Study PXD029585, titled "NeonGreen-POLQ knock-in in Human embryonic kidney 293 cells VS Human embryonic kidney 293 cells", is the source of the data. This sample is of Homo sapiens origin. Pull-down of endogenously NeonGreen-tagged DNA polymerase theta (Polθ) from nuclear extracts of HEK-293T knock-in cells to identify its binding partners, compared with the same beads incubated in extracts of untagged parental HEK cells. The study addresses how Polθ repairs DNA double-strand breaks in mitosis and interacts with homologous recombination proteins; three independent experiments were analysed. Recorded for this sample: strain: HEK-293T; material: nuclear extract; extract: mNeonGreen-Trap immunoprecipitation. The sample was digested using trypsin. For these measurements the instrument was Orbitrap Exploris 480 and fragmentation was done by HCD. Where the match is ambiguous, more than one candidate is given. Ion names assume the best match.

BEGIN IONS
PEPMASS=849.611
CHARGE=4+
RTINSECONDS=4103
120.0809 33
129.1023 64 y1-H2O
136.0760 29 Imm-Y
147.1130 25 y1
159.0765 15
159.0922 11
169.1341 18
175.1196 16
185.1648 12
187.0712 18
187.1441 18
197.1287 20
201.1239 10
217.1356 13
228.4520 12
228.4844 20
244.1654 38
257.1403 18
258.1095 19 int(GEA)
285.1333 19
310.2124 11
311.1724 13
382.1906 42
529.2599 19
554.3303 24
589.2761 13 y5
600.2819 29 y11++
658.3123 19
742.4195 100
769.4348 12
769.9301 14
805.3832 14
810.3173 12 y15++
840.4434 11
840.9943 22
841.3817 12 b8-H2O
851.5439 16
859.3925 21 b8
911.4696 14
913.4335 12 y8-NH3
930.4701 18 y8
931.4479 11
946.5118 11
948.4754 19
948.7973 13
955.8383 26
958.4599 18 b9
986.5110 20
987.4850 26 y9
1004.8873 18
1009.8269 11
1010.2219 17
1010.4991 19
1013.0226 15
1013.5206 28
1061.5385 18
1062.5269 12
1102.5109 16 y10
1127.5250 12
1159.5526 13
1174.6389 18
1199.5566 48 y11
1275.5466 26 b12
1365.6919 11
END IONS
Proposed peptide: IEHTYTGGVDSDLGEAMSDCDPDGPLMCHTTK 90%
PTMs: none
Calculated monoisotopic mass: 3394.4098 Da
Intensity explained: 30%
Cleavages seen: 10 of 31
Protein match: 116 kDa U5 small nuclear ribonucleoprotein component (EFTUD2, Q15029)
Protein positions: 449-480
Species: Homo sapiens
Residues the ladder does not order: I1-G8, D10-D12, L13-M17, S18-D21, P25-M27, C28-T31